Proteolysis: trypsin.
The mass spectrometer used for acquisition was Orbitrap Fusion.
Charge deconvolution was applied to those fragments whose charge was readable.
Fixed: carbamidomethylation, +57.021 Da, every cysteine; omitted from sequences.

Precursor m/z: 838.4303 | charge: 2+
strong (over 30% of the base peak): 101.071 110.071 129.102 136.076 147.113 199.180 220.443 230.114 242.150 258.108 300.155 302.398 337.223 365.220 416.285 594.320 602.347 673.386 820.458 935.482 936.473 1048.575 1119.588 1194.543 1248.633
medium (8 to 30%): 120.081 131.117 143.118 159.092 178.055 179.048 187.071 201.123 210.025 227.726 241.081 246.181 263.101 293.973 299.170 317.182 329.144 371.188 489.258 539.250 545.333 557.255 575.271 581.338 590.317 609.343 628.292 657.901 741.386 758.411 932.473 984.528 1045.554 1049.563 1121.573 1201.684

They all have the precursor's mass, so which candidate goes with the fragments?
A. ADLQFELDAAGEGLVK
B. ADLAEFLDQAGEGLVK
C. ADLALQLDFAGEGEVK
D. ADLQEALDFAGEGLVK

Select D (ADLQEALDFAGEGLVK).

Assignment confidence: very high
Labelled peaks: 1248.63 is y12, 300.16 is b3, 935.48 is y9, 1048.58 is y10, 820.46 is y8, 1119.59 is y11, 416.29 is y4, 602.35 is y6, 258.11 is AGE internal, 147.11 is y1, 101.07 is immonium Q, 673.39 is y7, 129.10 is y1-H2O, 246.18 is y2, 120.08 is immonium F, 557.26 is b5, 329.14 is QEA internal, 741.39 is b7, 187.07 is b2, 539.25 is b5-H2O, 628.29 is b6, 545.33 is y5